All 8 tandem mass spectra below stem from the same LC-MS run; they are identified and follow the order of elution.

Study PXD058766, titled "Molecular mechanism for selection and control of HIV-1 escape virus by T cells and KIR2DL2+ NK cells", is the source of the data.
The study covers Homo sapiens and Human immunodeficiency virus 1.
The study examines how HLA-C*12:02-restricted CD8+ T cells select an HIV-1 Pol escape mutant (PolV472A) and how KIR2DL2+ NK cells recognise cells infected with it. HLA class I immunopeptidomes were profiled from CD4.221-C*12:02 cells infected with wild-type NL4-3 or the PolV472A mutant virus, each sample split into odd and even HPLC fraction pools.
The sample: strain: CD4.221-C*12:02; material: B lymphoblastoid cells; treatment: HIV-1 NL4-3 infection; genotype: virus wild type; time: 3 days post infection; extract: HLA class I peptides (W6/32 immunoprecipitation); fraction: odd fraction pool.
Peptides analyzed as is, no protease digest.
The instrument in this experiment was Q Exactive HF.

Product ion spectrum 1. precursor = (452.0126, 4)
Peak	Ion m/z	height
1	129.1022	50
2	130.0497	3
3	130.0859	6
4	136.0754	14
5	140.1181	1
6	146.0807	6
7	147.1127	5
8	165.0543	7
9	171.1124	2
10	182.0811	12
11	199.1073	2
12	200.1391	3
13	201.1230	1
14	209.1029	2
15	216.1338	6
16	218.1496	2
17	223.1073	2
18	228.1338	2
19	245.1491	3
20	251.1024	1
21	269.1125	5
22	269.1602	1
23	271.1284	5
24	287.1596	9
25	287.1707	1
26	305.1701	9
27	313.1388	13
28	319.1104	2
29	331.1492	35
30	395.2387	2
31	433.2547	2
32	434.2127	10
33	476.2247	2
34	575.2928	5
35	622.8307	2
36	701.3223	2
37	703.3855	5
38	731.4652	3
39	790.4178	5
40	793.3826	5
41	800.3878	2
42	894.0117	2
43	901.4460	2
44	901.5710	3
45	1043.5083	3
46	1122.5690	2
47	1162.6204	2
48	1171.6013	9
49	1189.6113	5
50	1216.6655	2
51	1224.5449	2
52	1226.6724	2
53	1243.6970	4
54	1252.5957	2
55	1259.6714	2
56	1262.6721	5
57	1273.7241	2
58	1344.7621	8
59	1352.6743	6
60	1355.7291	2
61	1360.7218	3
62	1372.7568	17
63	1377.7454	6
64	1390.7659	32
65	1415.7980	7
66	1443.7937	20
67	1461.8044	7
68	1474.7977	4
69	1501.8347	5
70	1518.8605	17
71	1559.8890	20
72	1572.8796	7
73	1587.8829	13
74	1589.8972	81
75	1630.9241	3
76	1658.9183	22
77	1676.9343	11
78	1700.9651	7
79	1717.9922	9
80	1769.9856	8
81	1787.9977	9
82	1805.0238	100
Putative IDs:
* SKAKFAGRNFRNPLAK (confident)
Fragment assignments: 147.1127 is y1 +K | 218.1496 is y2 +A | 1243.6970 is y11 | 1390.7659 is y12 +F | 1518.8605 is y13 +K | 1589.8972 is y14 +A | 1717.9922 is y15 +K | 216.1338 is b2 +SK | 287.1707 is b3 +A | 1377.7454 is b12 | 1474.7977 is b13 +P | 1587.8829 is b14 +L | 1658.9183 is b15 +A | 129.1022 is y1-H2O | 130.0859 is y1-NH3 | 200.1391 is y2-H2O | 201.1230 is y2-NH3 | 1226.6724 is y11-NH3 | 1501.8347 is y13-NH3 | 1572.8796 is y14-NH3 | 1700.9651 is y15-NH3 | 199.1073 is b2-NH3 | 269.1602 is b3-H2O | 1360.7218 is b12-NH3 | 1559.8890 is a14 | 1630.9241 is a15 | 1805.0238 is prec

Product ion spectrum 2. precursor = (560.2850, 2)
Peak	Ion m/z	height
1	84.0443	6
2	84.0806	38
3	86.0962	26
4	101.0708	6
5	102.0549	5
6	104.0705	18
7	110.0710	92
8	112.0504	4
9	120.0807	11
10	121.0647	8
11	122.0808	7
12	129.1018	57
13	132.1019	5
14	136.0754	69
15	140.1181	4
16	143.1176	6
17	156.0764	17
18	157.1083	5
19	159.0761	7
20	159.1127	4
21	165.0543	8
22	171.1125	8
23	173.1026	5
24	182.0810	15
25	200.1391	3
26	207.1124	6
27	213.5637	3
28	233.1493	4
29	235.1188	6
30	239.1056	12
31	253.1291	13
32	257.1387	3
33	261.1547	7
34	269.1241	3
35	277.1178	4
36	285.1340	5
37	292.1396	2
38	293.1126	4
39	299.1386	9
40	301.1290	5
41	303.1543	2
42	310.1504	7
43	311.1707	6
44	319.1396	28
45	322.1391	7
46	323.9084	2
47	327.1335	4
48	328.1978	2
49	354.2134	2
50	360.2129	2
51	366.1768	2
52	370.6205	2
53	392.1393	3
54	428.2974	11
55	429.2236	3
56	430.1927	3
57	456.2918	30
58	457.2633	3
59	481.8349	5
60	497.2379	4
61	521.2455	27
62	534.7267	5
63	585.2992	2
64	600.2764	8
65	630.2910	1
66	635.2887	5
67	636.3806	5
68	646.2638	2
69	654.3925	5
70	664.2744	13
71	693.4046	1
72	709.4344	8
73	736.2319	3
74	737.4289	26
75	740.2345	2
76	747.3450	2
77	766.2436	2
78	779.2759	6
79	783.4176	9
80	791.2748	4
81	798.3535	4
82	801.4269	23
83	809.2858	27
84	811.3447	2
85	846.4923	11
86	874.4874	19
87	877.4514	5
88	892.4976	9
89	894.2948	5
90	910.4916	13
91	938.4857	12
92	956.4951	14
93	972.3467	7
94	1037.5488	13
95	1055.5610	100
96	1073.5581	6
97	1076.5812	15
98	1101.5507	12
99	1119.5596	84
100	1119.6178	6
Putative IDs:
* RSIVPTM(+15.99)HY (confident)
Fragment assignments: 182.0810 is y1 +Y | 319.1396 is y2 +H | 664.2744 is y5 +PTM(+15.99) | 456.2918 is b4 | 654.3925 is b6 +PT | 801.4269 is b7 +M(+15.99) | 938.4857 is b8 +H | 301.1290 is y2-H2O | 600.2764 is y5-CH4SO | 646.2638 is y5-H2O | 636.3806 is b6-H2O | 737.4289 is b7-CH4SO | 783.4176 is b7-H2O | 874.4874 is b8-CH4SO | 428.2974 is a4 | 910.4916 is a8 | 1119.5596 is prec | 86.0962 is immonium L/I | 110.0710 is immonium H | 136.0754 is immonium Y

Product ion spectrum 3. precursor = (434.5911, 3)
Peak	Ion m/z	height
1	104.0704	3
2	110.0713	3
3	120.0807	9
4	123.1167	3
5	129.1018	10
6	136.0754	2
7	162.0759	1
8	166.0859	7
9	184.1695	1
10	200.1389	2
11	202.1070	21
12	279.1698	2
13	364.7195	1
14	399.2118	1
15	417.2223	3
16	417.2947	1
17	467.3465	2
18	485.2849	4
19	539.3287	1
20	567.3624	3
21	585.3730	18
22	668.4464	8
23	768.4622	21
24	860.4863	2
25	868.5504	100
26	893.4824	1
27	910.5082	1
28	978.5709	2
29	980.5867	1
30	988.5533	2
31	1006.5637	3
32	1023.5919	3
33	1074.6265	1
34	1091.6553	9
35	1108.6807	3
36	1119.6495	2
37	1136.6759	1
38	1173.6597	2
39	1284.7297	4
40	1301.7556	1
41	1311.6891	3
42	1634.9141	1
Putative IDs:
* KAKNPQDKILF (fairly confident)
Fragment assignments: 166.0859 is y1 +F | 279.1698 is y2 +L | 860.4863 is y7 | 1173.6597 is y10 +AKN | 200.1389 is b2 +KA | 539.3287 is b5 +KNP | 910.5082 is b8 +QDK | 1023.5919 is b9 +I | 1136.6759 is b10 +L | 893.4824 is b8-NH3 | 1006.5637 is b9-NH3 | 1119.6495 is b10-NH3 | 1108.6807 is a10 | 1301.7556 is prec | 120.0807 is immonium F

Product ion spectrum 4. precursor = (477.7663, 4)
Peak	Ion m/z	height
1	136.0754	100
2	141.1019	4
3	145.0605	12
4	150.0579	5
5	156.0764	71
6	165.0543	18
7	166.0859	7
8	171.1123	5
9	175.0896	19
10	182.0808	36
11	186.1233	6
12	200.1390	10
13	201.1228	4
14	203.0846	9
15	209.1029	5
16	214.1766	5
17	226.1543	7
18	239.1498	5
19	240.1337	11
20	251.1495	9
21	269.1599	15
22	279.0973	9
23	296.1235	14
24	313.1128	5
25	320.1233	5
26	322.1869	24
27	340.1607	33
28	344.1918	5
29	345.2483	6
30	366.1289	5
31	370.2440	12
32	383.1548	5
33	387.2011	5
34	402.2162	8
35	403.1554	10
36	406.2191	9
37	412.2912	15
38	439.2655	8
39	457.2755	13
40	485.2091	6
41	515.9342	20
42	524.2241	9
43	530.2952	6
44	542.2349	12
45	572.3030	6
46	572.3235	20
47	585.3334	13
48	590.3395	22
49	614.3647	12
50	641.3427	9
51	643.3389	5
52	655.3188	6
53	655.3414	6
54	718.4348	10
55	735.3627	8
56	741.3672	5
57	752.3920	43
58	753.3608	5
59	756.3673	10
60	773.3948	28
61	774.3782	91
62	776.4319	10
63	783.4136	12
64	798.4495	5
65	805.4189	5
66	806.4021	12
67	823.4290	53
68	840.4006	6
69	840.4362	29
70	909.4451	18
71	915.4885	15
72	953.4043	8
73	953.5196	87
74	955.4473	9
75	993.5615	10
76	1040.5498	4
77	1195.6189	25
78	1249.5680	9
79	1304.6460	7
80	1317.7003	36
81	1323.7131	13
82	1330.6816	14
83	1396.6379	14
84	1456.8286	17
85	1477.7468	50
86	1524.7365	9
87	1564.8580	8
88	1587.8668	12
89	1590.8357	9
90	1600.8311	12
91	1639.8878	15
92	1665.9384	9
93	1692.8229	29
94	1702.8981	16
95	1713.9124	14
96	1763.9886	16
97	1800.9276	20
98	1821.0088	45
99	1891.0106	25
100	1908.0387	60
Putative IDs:
* SGAKIQKSDFQKIAHLH (confident)
Fragment assignments: 156.0764 is y1 +H | 269.1599 is y2 +L | 406.2191 is y3 +H | 136.0754 is y3³⁺ | 590.3395 is y5 +IA | 718.4348 is y6 +K | 993.5615 is y8 +FQ | 1195.6189 is y10 +SD | 1323.7131 is y11 +K | 1564.8580 is y13 +IQ | 1763.9886 is y15 +AK | 1821.0088 is y16 +G | 145.0605 is b2 +SG | 344.1918 is b4 +AK | 457.2755 is b5 +I | 585.3334 is b6 +Q | 915.4885 is b9 +KSD | 1639.8878 is b15 | 251.1495 is y2-H2O | 439.2655 is b5-H2O | 1908.0387 is prec | 322.1869 is internal IAH | 370.2440 is internal KIQ

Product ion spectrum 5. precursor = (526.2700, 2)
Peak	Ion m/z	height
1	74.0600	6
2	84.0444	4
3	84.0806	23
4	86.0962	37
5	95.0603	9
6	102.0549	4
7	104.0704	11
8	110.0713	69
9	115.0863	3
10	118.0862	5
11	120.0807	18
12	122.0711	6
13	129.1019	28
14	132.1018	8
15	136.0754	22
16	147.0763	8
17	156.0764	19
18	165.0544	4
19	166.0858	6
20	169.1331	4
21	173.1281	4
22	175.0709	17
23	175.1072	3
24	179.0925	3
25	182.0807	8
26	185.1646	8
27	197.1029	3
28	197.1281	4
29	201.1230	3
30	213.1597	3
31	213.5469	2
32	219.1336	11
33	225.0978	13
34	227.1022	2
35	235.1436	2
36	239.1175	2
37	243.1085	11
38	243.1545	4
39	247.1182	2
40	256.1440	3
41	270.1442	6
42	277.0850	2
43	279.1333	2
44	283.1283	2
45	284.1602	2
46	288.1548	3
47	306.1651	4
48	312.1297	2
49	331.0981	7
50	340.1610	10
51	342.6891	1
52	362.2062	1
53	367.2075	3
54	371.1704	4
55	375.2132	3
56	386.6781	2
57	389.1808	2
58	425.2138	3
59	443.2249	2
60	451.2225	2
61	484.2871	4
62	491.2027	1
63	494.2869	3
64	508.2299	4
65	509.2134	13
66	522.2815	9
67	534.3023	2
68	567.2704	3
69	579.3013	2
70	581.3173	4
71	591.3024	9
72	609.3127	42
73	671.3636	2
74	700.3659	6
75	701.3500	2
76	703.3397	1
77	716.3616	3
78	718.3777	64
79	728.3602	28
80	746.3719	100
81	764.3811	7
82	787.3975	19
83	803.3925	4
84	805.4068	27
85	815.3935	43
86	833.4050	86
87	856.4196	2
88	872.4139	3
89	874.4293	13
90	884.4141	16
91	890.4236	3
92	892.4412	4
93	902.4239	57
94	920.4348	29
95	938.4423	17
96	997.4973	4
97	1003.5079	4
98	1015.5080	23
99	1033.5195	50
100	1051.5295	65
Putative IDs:
* RAFFSHSSL (confident)
Fragment assignments: 132.1018 is y1 +L | 219.1336 is y2 +S | 306.1651 is y3 +S | 443.2249 is y4 +H | 375.2132 is b3 +RAF | 522.2815 is b4 +F | 609.3127 is b5 +S | 746.3719 is b6 +H | 833.4050 is b7 +S | 920.4348 is b8 +S | 201.1230 is y2-H2O | 288.1548 is y3-H2O | 425.2138 is y4-H2O | 591.3024 is b5-H2O | 728.3602 is b6-H2O | 815.3935 is b7-H2O | 902.4239 is b8-H2O | 494.2869 is a4 | 581.3173 is a5 | 718.3777 is a6 | 805.4068 is a7 | 892.4412 is a8 | 1051.5295 is prec | 147.0763 is internal SS-CO | 175.0709 is internal SS | 197.1029 is internal SH-CO | 225.0978 is internal SH | 312.1297 is internal SHS | 86.0962 is immonium L/I | 110.0713 is immonium H | 120.0807 is immonium F

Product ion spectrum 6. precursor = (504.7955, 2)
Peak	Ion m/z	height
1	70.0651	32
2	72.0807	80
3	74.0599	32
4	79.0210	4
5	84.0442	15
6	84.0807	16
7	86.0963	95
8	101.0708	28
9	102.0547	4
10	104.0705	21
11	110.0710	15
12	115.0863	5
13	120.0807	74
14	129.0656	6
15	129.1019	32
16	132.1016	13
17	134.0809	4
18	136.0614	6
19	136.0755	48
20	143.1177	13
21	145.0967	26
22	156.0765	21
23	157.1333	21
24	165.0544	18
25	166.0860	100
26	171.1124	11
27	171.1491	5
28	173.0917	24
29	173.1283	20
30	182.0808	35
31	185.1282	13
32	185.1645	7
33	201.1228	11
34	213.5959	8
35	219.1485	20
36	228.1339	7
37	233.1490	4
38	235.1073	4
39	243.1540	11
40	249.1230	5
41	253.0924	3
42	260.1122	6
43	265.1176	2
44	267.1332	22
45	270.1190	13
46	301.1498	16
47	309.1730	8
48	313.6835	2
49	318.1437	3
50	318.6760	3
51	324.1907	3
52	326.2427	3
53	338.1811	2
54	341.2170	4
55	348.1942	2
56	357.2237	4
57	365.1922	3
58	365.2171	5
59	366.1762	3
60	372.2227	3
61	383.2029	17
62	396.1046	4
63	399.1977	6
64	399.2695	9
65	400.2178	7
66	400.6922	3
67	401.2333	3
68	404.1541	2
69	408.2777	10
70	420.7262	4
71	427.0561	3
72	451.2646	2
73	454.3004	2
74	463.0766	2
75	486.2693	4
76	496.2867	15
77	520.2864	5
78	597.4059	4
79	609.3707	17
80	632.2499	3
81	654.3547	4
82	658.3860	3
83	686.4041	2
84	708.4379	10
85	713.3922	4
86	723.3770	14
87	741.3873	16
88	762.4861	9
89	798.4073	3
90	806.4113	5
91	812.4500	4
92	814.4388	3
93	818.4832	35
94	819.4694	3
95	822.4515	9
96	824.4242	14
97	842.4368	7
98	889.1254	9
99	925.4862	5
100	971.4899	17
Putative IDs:
* TAQVIILNH (confident)
Fragment assignments: 156.0765 is y1 +H | 270.1190 is y2 +N | 383.2029 is y3 +L | 496.2867 is y4 +I | 609.3707 is y5 +I | 708.4379 is y6 +V | 173.0917 is b2 +TA | 301.1498 is b3 +Q | 400.2178 is b4 +V | 253.0924 is y2-NH3 | 365.1922 is y3-H2O | 366.1762 is y3-NH3 | 819.4694 is y7-NH3 | 74.0599 is a1 | 145.0967 is a2 | 372.2227 is a4 | 326.2427 is internal VII | 341.2170 is internal QVI | 454.3004 is internal QVII | 72.0807 is immonium V | 84.0442 is immonium Q-NH3 | 86.0963 is immonium L/I | 101.0708 is immonium Q | 110.0710 is immonium H

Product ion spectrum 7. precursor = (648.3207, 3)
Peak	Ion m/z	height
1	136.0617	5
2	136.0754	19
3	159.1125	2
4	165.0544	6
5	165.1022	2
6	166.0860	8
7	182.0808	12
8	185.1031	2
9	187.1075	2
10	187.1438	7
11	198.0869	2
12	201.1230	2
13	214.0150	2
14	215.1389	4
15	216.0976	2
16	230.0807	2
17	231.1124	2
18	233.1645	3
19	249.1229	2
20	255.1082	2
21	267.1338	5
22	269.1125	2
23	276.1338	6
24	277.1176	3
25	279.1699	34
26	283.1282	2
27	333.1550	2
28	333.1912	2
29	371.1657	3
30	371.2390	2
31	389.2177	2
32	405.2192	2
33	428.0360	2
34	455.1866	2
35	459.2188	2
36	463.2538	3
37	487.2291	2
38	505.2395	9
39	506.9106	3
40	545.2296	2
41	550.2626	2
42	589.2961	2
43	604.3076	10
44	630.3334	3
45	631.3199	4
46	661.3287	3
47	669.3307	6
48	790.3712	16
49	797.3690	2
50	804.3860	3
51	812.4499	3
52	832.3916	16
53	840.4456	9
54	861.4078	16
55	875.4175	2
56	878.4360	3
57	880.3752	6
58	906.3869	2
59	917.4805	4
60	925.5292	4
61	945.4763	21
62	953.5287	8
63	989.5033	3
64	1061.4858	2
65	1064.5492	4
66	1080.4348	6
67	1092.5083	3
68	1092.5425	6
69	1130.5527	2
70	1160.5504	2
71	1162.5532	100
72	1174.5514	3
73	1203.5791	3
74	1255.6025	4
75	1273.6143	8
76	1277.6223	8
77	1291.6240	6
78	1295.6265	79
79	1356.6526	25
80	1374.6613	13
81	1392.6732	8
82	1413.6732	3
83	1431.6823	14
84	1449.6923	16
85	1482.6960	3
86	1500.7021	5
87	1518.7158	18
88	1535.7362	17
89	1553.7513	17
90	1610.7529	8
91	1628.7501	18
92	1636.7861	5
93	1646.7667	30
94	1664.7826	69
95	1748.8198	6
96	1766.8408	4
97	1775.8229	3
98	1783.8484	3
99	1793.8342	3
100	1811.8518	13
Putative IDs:
* KGFGDVGEAKGGSTTGSQFL (confident)
Fragment assignments: 279.1699 is y2 +FL | 1553.7513 is y16 | 1610.7529 is y17 +G | 333.1912 is b3 +KGF | 505.2395 is b5 +GD | 604.3076 is b6 +V | 661.3287 is b7 +G | 790.3712 is b8 +E | 861.4078 is b9 +A | 989.5033 is b10 +K | 1291.6240 is b14 | 1392.6732 is b15 +T | 1449.6923 is b16 +G | 1664.7826 is b18 +SQ | 1811.8518 is b19 +F | 389.2177 is y3-H2O | 1535.7362 is y16-H2O | 797.3690 is y17-NH3²⁺ | 487.2291 is b5-H2O | 1273.6143 is b14-H2O | 1374.6613 is b15-H2O | 1431.6823 is b16-H2O | 1518.7158 is b17-H2O | 1646.7667 is b18-H2O | 1793.8342 is b19-H2O | 1636.7861 is a18 | 1783.8484 is a19

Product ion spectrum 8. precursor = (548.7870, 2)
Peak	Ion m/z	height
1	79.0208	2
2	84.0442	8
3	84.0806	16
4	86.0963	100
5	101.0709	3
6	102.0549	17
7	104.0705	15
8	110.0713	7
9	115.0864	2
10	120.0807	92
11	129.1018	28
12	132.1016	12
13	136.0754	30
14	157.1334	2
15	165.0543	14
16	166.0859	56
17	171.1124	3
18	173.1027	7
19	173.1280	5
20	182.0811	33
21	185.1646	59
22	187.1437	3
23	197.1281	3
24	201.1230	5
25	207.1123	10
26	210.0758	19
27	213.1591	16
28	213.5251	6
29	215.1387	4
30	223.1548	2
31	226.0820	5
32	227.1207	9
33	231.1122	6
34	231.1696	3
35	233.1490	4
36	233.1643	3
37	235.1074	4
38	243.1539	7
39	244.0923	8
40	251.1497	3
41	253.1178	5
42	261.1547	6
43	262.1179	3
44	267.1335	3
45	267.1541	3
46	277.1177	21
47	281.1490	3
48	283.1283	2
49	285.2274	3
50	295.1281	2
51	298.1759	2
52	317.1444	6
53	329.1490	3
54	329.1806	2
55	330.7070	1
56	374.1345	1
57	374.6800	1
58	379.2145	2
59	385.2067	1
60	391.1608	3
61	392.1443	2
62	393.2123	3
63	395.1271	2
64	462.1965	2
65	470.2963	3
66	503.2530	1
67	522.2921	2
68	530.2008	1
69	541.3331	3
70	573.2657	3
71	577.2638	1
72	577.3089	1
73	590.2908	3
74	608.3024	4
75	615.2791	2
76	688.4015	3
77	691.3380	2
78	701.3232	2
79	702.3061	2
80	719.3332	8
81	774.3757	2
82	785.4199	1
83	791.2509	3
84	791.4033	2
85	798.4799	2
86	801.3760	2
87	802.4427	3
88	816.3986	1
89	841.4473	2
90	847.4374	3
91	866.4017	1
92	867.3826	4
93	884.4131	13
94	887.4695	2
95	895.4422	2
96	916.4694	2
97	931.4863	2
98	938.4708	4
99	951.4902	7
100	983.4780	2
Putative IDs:
* LVKEAFNEF (confident)
Fragment assignments: 166.0859 is y1 +F | 295.1281 is y2 +E | 884.4131 is y7 | 983.4780 is y8 +V | 213.1591 is b2 +LV | 470.2963 is b4 +KE | 541.3331 is b5 +A | 688.4015 is b6 +F | 802.4427 is b7 +N | 931.4863 is b8 +E | 277.1177 is y2-H2O | 391.1608 is y3-H2O | 392.1443 is y3-NH3 | 866.4017 is y7-H2O | 867.3826 is y7-NH3 | 785.4199 is b7-NH3 | 393.2123 is b7-NH3²⁺ | 185.1646 is a2 | 226.0820 is internal NE-H2O | 244.0923 is internal NE | 262.1179 is internal FN | 329.1806 is internal KEA | 462.1965 is internal EAFN | 84.0442 is immonium E-H2O | 84.0806 is immonium K-NH3 | 86.0963 is immonium L/I | 102.0549 is immonium E | 120.0807 is immonium F